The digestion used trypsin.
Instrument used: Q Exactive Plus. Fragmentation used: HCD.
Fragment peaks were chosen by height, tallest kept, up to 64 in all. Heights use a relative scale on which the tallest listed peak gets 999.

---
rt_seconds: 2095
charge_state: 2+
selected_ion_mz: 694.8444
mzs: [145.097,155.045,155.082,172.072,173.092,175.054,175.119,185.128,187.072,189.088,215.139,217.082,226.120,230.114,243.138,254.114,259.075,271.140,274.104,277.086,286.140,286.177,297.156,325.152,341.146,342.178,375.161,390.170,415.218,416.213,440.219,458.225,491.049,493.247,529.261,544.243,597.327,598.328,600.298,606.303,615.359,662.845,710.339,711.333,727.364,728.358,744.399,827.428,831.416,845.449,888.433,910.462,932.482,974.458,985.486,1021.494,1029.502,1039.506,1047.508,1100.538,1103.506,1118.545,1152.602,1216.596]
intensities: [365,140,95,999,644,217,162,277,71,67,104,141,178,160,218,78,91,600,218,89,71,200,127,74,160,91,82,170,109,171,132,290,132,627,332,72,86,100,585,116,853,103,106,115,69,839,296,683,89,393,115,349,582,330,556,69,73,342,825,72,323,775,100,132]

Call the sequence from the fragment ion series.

The precursor has m/z 694.8444 and charge 2+, which gives a neutral mass of 1387.674 Da.

y ions: C-terminus first, starting mass water plus a proton (19.018):
y1 185.128: +166.110 = R(+10.01)
y ion 458.225: +273.097 = a gap consistent with S + W
y ion 529.261: +71.036 = A
y ion 600.298: +71.037 = A
y ion 728.358: +128.060 = Q
y ion 827.428: +99.070 = V
y ion 974.458: +147.030 = M(+15.99)
y ion 1103.506: +129.048 = E
y ion 1216.596: +113.090 = L/I
Delta mass, final y ion to intact peptide (MH+): 172.09 = a gap consistent with A + T

b ions read from the N-terminal end; the starting point is a proton (1.007):
b2 173.092: +172.085 = a gap consistent with A + T
b3 286.177: +113.085 = L/I
b4 415.218: +129.041 = E

Combined: [172.085]LEM[+15.9949]VQAA[273.097]R[+10.0083]. These steps give only the mass of each gap. L stands for leucine or isoleucine, which have the same mass.

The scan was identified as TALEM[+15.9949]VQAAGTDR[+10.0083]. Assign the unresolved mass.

- TA: calculated 172.085, observed 172.085
- GTD: calculated 273.096, observed 273.097
The whole peptide comes to 1387.664 Da, against 1387.674 measured.

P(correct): 99%
Assignments: y7 728.358, y8 827.428, b2 173.092, internal QAA 271.140, y6 600.298, a2 145.097, y9-CH4SO 910.462, y10-CH4SO 1039.506, y5 529.261, y9 974.458, y10 1103.506, y4 458.225, y1 185.128, internal GTD 274.104, b3 286.177, internal LEM[+15.9949] 390.170, internal AGT 230.114, y11 1216.596, y7-NH3 711.333, b4 415.218, precursor-CH4SO(2+) 662.845, b2-H2O 155.082, b6-CH4SO 597.327, b5-H2O 544.243